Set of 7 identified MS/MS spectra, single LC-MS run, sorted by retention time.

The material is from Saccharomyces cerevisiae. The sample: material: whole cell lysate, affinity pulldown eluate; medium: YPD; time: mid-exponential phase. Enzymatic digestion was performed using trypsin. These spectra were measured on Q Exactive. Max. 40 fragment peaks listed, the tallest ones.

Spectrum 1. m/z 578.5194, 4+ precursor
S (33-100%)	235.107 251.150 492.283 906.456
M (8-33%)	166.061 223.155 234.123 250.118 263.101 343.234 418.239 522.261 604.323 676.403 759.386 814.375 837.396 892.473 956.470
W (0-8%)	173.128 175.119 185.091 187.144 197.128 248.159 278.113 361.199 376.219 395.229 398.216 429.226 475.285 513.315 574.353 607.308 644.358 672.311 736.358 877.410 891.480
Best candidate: RKLDEGDAANTGDETEDPFTK at M+2 (0.90)
Protein match: Ubiquitin-conjugating enzyme E2 6 (UBC6, P33296)
Identified fragments: 248.159 [y2] | 395.229 [y3] | 492.283 [y4] | 607.308 [y5] | 736.358 [y6] | 837.396 [y7] | 513.315 [b4] | 956.470 [b9] | 672.311 [b13^2]

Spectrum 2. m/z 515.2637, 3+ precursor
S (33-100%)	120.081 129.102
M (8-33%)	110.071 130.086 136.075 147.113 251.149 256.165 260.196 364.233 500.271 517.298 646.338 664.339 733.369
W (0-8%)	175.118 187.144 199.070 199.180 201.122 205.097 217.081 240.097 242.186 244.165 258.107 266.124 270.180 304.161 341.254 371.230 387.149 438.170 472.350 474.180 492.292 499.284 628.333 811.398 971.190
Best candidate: ILHQN(deam)GFSEQEIK (0.98)
Protein match: Guanine nucleotide-binding protein alpha-2 subunit (GPA2, P10823)
Identified fragments: 147.113 [y1] | 260.196 [y2] | 517.298 [y4] | 646.338 [y5] | 733.369 [y6] | 364.233 [b3] | 492.292 [b4] | 304.161 [b5^2] | 664.339 [b6] | 129.102 [y1-H2O] | 130.086 [y1-NH3] | 242.186 [y2-H2O] | 371.230 [y3-H2O] | 499.284 [y4-H2O] | 500.271 [y4-NH3] | 628.333 [y5-H2O] | 199.180 [a2] | 199.070 [int. SE-H2O] | 205.097 [int. GF] | 217.081 [int. SE] | 240.097 [int. EQ-H2O] | 251.149 [int. LH] | 258.107 [int. EQ] | 266.124 [int. HQ] | 387.149 [int. EQE] | 438.170 [int. HQN(deam)G] | 474.180 [int. SEQE] | 110.071 [imm H] | 120.081 [imm F]

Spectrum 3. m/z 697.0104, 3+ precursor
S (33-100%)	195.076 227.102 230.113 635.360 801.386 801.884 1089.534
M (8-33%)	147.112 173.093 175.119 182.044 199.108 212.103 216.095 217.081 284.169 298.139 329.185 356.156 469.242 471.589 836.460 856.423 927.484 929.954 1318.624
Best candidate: TQGSLPEASQYYQHTLHK at M+1 (0.90)
Protein match: Oxysterol-binding protein homolog 2 (OSH2, Q12451)
Identified fragments: 147.112 [y1] | 284.169 [y2] | 635.360 [y5] | 1089.534 [y8] | 801.386 [y13^2] | 929.954 [y16^2] | 230.113 [b2] | 212.103 [b2-H2O] | 356.156 [b4-H2O] | 469.242 [b5-H2O] | 199.108 [int. PE-CO] | 216.095 [int. SQ] | 227.102 [int. PE] | 298.139 [int. PEA] | 801.884 [y13^2 isotope]

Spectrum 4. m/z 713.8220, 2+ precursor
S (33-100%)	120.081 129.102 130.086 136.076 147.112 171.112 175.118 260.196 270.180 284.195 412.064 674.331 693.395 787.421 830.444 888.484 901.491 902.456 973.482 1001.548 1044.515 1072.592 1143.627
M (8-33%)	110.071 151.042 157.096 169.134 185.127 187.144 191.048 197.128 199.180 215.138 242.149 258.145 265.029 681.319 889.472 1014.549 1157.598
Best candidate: DC(mmts)M(ox)IAHGAASFLK at M+1 (0.99)
Protein match: DNA-directed RNA polymerase II subunit RPB2 (RPB2, P08518)
Identified fragments: 147.112 [y1] | 260.196 [y2] | 693.395 [y7] | 830.444 [y8] | 901.491 [y9] | 265.029 [b2] | 412.064 [b3] | 129.102 [y1-H2O] | 130.086 [y1-NH3] | 681.319 [p-CH4SO^2] | 110.071 [imm H] | 120.081 [imm F]

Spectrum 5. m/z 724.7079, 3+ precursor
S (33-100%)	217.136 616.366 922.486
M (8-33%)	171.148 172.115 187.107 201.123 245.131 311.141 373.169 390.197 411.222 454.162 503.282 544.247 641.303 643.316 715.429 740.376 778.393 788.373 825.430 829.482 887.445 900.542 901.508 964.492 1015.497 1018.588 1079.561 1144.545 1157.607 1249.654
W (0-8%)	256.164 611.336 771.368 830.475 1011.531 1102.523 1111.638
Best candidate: ITM(ox)HAAVFTNFPDVTVTYK at M+1 (0.90)
Protein match: Nicotinate phosphoribosyltransferase (NPT1, P39683)
Identified fragments: 411.222 [y3] | 611.336 [y5] | 825.430 [y7] | 922.486 [y8] | 641.303 [b6] | 740.376 [b7] | 887.445 [b8] | 1102.523 [b10]

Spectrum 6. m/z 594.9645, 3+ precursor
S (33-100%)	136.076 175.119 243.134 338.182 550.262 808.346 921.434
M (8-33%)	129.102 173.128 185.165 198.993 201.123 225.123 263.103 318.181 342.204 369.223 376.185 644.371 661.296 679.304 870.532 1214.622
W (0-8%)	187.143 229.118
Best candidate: FDIIGNSIIEEPDYR at M+2 (0.98)
Protein match: U3 small nucleolar RNA-associated protein 25 (UTP25, P40498)
Identified fragments: 175.119 [y1] | 338.182 [y2] | 550.262 [y4] | 679.304 [y5] | 808.346 [y6] | 921.434 [y7] | 263.103 [b2] | 376.185 [b3] | 661.296 [y5-H2O] | 173.128 [int. SI-CO] | 201.123 [int. SI] | 225.123 [int. IE-H2O] | 229.118 [int. DI] | 243.134 [int. IE] | 342.204 [int. DII] | 136.076 [imm Y]

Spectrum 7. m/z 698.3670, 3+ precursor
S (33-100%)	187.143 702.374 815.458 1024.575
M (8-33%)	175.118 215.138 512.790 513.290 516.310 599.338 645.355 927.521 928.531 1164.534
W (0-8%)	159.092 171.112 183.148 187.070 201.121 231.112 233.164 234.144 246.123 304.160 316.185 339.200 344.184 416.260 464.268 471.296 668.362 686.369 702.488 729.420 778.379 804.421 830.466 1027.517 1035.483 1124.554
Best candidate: ESLKEVYGEEIIGEVLER at M+1 (0.99)
Protein match: Adenylate cyclase (CYR1, P08678)
Identified fragments: 175.118 [y1] | 304.160 [y2] | 516.310 [y4] | 645.355 [y5] | 702.374 [y6] | 815.458 [y7] | 686.369 [b6] | 1035.483 [b9] | 1164.534 [b10] | 668.362 [b6-H2O] | 171.112 [int. IG] | 187.070 [int. GE] | 201.121 [int. SL]